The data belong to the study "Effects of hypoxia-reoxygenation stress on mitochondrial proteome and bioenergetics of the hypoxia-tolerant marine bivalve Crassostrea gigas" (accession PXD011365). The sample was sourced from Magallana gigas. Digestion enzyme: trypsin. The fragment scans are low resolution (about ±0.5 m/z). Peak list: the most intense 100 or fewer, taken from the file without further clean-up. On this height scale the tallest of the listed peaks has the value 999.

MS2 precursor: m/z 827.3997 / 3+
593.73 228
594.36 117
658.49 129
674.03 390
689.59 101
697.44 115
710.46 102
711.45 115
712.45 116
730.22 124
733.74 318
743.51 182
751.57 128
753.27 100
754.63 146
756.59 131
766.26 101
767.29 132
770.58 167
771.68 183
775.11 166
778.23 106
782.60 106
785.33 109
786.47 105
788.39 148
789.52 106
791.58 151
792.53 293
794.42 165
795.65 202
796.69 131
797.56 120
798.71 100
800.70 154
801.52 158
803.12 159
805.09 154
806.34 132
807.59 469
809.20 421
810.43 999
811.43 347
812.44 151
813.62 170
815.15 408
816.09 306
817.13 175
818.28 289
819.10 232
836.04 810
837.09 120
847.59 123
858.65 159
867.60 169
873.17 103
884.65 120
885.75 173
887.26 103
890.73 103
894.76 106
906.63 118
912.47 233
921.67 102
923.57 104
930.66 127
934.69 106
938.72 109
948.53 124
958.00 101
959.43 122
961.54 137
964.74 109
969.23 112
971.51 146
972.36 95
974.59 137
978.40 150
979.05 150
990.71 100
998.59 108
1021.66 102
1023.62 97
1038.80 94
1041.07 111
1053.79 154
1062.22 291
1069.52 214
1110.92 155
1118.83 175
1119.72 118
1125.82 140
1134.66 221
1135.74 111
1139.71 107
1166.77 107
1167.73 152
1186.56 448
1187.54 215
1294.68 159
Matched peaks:
| m/z | ion |
|---|---|
| 674.03 | y10²⁺ |
| 711.45 | b8 |
| 788.39 | y6 |
| 807.59 | y13²⁺ |
| 810.43 | b9 |
| 811.43 | b9 M+1 |
| 836.04 | y14²⁺ |
| 867.60 | b10 |
| 974.59 | y7 |
| 978.40 | y17²⁺ |
| 1021.66 | b12 |
| 1062.22 | b20²⁺ |
| 1134.66 | b13 |
| 1135.74 | b13 M+1 |
| 1167.73 | b22²⁺ |
| 1186.56 | y9 |
| 1187.54 | y9 M+1 |
| 1294.68 | b14 |
Sequence: AIGALVDAVGPGLC(cam)PDWEDWNPK
P(correct): 0.99
PTMs: carbamidomethylation on C14
Elemental formula: C112H166N28O34S
Calculated monoisotopic mass: 2479.1842 Da
Precursor error: -2.8 ppm
Matched intensity: 31%
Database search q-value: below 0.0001
Order taken from the database: A1-V6, D7-A8, P11-G12, P15-D16, E18-W20, N21-P22